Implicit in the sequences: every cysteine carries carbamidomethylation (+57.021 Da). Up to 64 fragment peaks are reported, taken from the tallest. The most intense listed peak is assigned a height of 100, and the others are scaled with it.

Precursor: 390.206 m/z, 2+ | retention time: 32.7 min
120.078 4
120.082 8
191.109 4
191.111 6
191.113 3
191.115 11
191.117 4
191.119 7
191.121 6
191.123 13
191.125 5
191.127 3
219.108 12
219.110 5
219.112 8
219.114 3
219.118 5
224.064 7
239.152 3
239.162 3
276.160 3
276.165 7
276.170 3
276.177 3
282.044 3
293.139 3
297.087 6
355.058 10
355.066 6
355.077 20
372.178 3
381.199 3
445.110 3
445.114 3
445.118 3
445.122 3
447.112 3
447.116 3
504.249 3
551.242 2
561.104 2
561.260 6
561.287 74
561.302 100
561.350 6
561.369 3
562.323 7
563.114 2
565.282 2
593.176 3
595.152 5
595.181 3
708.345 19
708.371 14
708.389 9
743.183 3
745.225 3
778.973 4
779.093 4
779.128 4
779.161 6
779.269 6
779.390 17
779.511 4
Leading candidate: AFGIDTR, 60% / anything else, 40%
Precursor neutral mass: 778.397 Da
Labelled peaks: 120.082 Imm-F | 191.117 a2+ | 219.112 b2+ | 276.165 y2+ | 381.199 precursor-H2O++ | 504.249 b5+ | 561.302 y5+ | 708.371 y6+

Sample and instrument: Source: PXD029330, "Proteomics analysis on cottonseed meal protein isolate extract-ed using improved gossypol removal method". Material from Gossypium hirsutum was analysed. The study developed an alkaline extraction with an acidified ethanol gossypol-removal step to make a cottonseed meal protein isolate fit for human food. Label-free shotgun proteomics compared the isolate before and after gossypol removal, with three biological replicates each. Digestibility fractions from an in vitro pepsin and trypsin/chymotrypsin assay were also profiled. Recorded for this sample: material: cottonseed meal protein isolate; treatment: gossypol removal (phosphoric acid in ethanol). Proteolysis: trypsin. Analysis was carried out on TripleTOF 6600.